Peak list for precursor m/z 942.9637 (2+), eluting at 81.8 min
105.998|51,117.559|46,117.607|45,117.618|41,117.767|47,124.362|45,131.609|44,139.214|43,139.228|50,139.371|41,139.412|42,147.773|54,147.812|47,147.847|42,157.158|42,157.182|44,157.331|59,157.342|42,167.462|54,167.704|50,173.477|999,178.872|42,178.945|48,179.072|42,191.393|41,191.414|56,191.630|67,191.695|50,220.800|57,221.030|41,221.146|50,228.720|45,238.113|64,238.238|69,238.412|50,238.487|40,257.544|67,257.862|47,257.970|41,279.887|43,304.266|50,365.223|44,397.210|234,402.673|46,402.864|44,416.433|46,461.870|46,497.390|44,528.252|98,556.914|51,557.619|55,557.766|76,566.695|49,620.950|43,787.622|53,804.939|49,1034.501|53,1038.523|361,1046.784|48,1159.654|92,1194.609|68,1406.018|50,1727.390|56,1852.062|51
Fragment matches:
* 397.210 = b4
* 528.252 = b5
* 1038.523 = y10
* 1194.609 = y12
Best candidate: [Gln->pyro-Glu]-QATLMYGVPYSTTVSGAR, probability 0.60
Observed mass: 1883.913 Da

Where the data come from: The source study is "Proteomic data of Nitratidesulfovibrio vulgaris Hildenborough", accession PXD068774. Species of origin: Nitratidesulfovibrio vulgaris str. Hildenborough. The study examines how the sulfonamide antibiotic sulfamethoxazole (SMX) affects the physiology and proteome of the sulfate-reducing bacterium Nitratidesulfovibrio vulgaris Hildenborough, which transforms SMX anaerobically. Triplicate cultures grown on hydrogen plus acetate with sulfate, with or without 100 µM SMX, and SMX cultures grown with lactate and sulfate were harvested in stationary phase for label-free shotgun proteomics. Experimental condition: strain: Hildenborough DSM 644; material: whole cell pellet; treatment: no sulfamethoxazole; dose: 0 µM; medium: hydrogen, acetate, sulfate; time: day 31, late stationary phase; extract: tryptic digest of crude extract. Digestion enzyme: trypsin. MS2 spectra: HCD, acquired on Orbitrap Fusion.